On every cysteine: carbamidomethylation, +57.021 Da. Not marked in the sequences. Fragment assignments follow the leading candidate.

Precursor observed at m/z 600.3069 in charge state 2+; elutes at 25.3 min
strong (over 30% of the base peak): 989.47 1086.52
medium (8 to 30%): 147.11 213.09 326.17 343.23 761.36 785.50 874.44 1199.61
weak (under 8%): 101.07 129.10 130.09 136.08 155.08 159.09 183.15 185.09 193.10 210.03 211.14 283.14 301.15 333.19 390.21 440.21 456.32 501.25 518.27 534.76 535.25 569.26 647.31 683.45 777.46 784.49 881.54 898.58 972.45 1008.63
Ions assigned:
* 101.07 = Imm-Q
* 129.10 = y1-H2O
* 130.09 = y1-NH3
* 147.11 = y1
* 159.09 = Imm-W
* 183.15 = a2
* 185.09 = internal PD-CO
* 211.14 = b2
* 213.09 = internal PD
* 326.17 = b3
* 333.19 = y2
* 390.21 = y3
* 440.21 = internal PDLN
* 501.25 = y4-NH3
* 518.27 = y4
* 534.76 = y9-H2O 2+
* 535.25 = y9-NH3 2+
* 569.26 = internal PDLNE
* 647.31 = y5
* 761.36 = y6
* 874.44 = y7
* 972.45 = y8-NH3
* 989.47 = y8
* 1086.52 = y9
* 1199.61 = parent
What it could be:
#1 LPDLNEQGWK (99%)
Mods: none
Monoisotopic mass: 1198.5982 Da
Mass error: +0.8 ppm
Share of listed intensity explained: 83%
Cleavages seen: 9 of 9
Precursor neutral mass: 1198.599 Da
Residues whose order the peaks leave open: none
Looks chimeric with: ATQLTGAVLPVK, 2+, precursor 599.36. Ions: b3 301.15, y3 343.23, y4 456.32, y7 683.45, y8 784.49

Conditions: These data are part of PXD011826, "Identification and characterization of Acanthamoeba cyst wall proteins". The sample is from Acanthamoeba castellanii str. Neff. Proteomic identification of cyst wall proteins of Acanthamoeba castellanii from purified mature cyst walls. Biological replicates were digested in solution or in gel with trypsin or chymotrypsin and analysed by LC-MS/MS to identify lectin families. Sample details: strain: Neff; material: purified mature cyst walls. The protein sample was treated with trypsin for digestion.